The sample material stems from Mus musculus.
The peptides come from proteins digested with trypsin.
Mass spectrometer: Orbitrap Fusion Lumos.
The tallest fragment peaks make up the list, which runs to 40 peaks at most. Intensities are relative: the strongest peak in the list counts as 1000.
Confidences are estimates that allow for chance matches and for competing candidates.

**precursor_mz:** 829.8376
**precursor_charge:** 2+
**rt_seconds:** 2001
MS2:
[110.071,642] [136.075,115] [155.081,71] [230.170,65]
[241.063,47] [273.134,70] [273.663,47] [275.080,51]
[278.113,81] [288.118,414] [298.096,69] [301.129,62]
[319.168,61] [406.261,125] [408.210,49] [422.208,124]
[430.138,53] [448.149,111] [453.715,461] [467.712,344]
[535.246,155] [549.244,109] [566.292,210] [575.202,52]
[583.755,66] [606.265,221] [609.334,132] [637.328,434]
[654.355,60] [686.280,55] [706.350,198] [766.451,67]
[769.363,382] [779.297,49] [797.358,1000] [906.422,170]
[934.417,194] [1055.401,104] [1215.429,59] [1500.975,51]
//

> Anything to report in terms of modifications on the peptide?
Yes. Present: a TMTpro tag on the N-terminus, carbamidomethylation on C2, carbamidomethylation on C4 and carbamidomethylation on C8.

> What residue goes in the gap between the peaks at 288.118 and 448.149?
They sit 160.031 apart, and that matches cysteine (C) with carbamidomethylation (residue mass 160.031).

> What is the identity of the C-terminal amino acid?
D (aspartate).

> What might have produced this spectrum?
#1 [TMTpro]-TC[Carbamidomethyl]AC[Carbamidomethyl]HYNC[Carbamidomethyl]PGD (0.99)

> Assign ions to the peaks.
288.118 is y3, 448.149 is y4, 406.261 is b1, 566.292 is b2, 637.328 is b3, 797.358 is b4, 934.417 is b5, 467.712 is b5(2+), 549.244 is b6(2+), 606.265 is b7(2+), 686.280 is b8(2+), 430.138 is y4-H2O, 609.334 is a3, 769.363 is a4, 906.422 is a5, 155.081 is internal-PG, 273.134 is internal-HY-CO, 275.080 is internal-NC[Carbamidomethyl], 278.113 is internal-YN, 298.096 is internal-C[Carbamidomethyl]H, 301.129 is internal-HY, 575.202 is internal-C[Carbamidomethyl]HYN, 110.071 is imm(H), 136.075 is imm(Y)

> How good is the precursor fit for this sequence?
The calculated m/z is 829.8377, so the error is -0.1 ppm.

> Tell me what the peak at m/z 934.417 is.
At m/z 934.417 the ion is b5, which denotes the first 5 residues (TCACH), charge 1+.

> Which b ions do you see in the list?
b1, b2, b3, b4, b5, b6, b7 and b8.

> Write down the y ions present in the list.
y3 and y4.